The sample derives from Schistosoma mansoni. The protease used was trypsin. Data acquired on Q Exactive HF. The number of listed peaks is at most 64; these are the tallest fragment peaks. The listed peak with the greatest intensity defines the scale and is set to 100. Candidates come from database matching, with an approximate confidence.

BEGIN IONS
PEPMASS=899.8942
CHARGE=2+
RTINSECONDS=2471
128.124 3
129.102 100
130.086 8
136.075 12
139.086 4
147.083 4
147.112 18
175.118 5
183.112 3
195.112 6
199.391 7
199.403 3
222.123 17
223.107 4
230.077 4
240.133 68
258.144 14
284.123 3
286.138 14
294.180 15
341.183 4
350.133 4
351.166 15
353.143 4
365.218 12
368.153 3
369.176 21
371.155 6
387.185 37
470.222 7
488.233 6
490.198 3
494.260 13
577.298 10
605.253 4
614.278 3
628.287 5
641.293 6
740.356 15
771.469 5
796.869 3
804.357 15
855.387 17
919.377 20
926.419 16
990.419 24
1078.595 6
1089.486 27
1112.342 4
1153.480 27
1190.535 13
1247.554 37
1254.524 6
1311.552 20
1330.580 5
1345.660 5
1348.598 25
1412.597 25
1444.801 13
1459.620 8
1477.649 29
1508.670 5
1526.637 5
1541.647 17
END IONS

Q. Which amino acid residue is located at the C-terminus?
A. Lysine, written K.

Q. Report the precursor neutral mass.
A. Subtract 1.00728 from the m/z and multiply the result by 2: 1797.774 Da.

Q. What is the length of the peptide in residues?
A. Residues: 15.

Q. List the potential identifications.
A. EKETGTYADYM[+15.9949]EAFK
Assignment confidence: near certain
Lower-ranked matches: nothing close

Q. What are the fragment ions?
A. 129.102 = y1-H2O, 130.086 = y1-NH3, 136.075 = Y immonium, 147.112 = y1, 240.133 = b2-H2O, 258.144 = b2, 294.180 = y2, 350.133 = int YAD, 365.218 = y3, 369.176 = b3-H2O, 387.185 = b3, 470.222 = b4-H2O, 488.233 = b4, 494.260 = y4, 577.298 = y5-CH4SO, 628.287 = b6-H2O, 641.293 = y5, 740.356 = y6-CH4SO, 804.357 = y6, 855.387 = y7-CH4SO, 919.377 = y7, 926.419 = y8-CH4SO, 990.419 = y8, 1089.486 = y9-CH4SO, 1153.480 = y9, 1190.535 = y10-CH4SO, 1247.554 = y11-CH4SO, 1254.524 = y10, 1311.552 = y11, 1348.598 = y12-CH4SO, 1412.597 = y12, 1477.649 = y13-CH4SO, 1541.647 = y13

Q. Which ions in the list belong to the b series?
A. b2, b3 and b4.